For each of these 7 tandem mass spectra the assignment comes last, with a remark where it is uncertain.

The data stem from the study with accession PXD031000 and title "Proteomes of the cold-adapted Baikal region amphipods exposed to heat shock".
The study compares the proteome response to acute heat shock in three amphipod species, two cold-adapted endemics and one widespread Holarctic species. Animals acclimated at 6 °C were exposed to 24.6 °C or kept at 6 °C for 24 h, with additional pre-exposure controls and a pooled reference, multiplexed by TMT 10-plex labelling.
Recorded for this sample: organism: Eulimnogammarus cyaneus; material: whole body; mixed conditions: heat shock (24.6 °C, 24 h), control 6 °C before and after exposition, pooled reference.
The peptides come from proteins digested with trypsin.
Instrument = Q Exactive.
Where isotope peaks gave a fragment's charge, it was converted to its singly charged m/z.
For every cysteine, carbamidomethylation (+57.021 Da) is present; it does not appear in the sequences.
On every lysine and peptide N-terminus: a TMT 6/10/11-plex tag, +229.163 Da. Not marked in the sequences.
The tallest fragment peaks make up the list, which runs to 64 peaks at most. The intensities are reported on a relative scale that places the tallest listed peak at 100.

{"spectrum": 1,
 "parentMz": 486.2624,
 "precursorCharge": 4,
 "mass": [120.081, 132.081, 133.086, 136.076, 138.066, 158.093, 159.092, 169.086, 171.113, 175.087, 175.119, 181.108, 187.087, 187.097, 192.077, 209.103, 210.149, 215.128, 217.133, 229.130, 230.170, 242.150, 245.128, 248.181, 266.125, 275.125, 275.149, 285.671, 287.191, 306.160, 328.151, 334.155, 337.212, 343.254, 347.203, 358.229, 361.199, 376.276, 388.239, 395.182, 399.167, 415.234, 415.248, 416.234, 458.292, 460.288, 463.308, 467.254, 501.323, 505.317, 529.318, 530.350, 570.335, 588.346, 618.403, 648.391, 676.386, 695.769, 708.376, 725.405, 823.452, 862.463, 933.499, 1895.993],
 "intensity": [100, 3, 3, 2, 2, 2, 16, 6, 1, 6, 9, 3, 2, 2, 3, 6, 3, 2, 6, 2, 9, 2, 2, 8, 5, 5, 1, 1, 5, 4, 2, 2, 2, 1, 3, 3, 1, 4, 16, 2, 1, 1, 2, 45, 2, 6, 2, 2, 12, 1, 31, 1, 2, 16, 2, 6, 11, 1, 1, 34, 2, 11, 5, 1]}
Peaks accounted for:
175.12	y1 +R
347.20	y3 +TA
460.29	y4 +L
588.35	y5 +Q
725.41	y6 +H
862.46	y7 +H
933.50	y8 +A
467.25	y8^2+
287.19	b1 +G
416.23	b2 +E
529.32	b3 +L
676.39	b4 +F
823.45	b5 +F
158.09	y1-NH3
229.13	y2-NH3
570.34	y5-H2O
285.67	y5-H2O^2+
708.38	y6-NH3
388.24	a2
501.32	a3
648.39	a4
181.11	internal AH-CO
209.10	internal AH
242.15	internal QL
266.13	internal HQ
275.13	internal HH
306.16	internal FW-CO
334.16	internal FW
395.18	internal WAH
120.08	Imm-F
159.09	Imm-W
230.17	cleaved tag
Match: GELFFWAHHQLTAR, probability 99%
Measured neutral mass: 1941.020 Da

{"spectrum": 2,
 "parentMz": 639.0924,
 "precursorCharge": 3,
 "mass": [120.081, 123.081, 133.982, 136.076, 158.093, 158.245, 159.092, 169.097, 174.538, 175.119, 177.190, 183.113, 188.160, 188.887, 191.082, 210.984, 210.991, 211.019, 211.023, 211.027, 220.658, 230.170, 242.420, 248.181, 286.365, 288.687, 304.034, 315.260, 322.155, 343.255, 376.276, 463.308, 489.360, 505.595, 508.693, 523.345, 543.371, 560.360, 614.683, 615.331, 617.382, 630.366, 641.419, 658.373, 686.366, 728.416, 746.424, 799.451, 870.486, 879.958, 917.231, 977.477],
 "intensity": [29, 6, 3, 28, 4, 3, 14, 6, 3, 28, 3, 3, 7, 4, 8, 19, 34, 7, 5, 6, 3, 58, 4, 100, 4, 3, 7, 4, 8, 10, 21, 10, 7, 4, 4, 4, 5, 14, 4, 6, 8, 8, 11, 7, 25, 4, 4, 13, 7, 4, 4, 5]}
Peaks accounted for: no ion series assigned
Match: no peptide assigned
Measured neutral mass: 1914.255 Da

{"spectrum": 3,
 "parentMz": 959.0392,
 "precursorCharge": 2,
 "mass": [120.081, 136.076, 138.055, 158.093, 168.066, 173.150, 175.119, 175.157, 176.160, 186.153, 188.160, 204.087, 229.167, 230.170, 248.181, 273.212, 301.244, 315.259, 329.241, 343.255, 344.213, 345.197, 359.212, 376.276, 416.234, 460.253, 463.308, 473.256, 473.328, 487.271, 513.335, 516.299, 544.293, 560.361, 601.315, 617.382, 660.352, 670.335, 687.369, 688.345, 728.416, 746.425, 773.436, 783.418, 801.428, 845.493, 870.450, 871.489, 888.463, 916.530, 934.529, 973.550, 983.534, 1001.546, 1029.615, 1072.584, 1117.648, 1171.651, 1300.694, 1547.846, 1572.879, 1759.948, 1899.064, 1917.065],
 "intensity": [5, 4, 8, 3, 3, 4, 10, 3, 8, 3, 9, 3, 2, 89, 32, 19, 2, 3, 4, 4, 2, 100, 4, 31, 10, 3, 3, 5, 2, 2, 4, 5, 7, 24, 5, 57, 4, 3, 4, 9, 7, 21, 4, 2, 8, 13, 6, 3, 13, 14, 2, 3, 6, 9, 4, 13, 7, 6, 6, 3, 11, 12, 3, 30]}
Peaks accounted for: no ion series assigned
Match: no peptide assigned
Measured neutral mass: 1916.064 Da

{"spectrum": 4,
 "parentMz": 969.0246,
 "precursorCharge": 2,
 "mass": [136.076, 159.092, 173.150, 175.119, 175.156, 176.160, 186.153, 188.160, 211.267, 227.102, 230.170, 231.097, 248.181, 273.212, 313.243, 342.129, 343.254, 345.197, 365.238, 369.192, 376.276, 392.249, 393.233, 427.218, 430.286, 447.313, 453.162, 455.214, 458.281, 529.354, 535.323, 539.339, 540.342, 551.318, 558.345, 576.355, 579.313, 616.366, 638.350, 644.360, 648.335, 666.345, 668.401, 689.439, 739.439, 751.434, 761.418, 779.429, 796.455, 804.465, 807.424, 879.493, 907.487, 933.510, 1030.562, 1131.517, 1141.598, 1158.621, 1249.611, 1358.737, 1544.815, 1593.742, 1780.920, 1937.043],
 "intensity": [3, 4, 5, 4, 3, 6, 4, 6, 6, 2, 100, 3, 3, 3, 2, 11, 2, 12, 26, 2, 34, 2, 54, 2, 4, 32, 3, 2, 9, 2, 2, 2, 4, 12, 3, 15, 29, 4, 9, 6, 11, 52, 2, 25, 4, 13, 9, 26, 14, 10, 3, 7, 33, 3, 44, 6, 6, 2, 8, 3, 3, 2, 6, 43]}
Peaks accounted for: no ion series assigned
Match: no peptide assigned
Measured neutral mass: 1936.035 Da

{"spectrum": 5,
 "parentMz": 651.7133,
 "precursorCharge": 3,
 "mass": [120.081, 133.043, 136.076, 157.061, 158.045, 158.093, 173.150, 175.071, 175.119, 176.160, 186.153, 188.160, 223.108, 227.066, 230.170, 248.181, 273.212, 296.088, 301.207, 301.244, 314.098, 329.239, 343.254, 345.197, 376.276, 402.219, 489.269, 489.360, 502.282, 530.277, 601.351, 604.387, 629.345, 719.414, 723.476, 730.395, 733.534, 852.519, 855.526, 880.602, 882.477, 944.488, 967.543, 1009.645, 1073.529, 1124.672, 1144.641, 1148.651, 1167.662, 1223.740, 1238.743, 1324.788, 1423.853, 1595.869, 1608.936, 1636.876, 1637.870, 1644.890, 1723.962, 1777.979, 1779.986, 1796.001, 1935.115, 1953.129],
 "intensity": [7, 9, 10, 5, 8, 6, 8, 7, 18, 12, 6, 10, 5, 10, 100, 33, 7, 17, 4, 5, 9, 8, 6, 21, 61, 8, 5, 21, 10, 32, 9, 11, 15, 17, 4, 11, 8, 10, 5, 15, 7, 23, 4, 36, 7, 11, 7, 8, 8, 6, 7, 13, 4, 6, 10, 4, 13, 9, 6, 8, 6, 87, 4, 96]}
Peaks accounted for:
376.28	y1 +K
733.53	y2 +K
880.60	y3 +F
1009.65	y4 +E
1608.94	y10
345.20	b1 +D
944.49	b7
1073.53	b8 +E
1953.13	p
120.08	Imm-F
230.17	cleaved tag
Match: DIAQGTEEFKK, probability 75% or other, probability 25%
Measured neutral mass: 1952.118 Da

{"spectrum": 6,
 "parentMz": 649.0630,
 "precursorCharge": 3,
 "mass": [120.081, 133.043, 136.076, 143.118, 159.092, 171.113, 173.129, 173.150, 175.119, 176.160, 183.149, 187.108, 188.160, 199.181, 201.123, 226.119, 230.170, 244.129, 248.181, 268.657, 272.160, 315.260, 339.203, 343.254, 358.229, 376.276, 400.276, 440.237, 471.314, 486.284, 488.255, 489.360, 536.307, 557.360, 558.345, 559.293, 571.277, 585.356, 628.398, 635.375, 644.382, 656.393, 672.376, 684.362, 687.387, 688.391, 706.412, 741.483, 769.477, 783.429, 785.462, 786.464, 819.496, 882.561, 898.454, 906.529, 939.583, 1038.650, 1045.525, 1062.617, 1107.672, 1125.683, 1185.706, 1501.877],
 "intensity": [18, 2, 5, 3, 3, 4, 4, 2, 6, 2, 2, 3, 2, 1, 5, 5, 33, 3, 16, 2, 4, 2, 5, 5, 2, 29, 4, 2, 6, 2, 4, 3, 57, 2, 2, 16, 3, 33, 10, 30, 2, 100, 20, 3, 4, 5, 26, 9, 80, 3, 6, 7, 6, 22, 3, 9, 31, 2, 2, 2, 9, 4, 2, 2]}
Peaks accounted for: no ion series assigned
Match: no peptide assigned
Measured neutral mass: 1944.167 Da

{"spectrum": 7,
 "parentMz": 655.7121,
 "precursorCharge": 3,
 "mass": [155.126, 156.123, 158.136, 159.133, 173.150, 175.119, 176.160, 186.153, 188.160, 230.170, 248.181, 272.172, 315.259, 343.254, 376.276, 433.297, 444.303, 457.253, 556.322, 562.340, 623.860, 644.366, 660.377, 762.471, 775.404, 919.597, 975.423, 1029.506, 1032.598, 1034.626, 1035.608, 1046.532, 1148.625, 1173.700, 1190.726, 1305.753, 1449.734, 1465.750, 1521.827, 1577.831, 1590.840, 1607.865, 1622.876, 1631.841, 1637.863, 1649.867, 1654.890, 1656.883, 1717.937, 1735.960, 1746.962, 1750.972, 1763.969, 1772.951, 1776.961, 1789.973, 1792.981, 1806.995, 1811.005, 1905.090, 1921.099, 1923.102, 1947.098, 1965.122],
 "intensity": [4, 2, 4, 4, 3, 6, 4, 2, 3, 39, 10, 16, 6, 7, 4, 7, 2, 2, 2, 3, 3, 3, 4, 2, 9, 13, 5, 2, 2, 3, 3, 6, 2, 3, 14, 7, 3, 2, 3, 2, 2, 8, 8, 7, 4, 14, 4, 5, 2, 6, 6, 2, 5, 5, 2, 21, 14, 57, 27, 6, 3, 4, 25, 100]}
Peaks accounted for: no ion series assigned
Match: unknown
Measured neutral mass: 1964.114 Da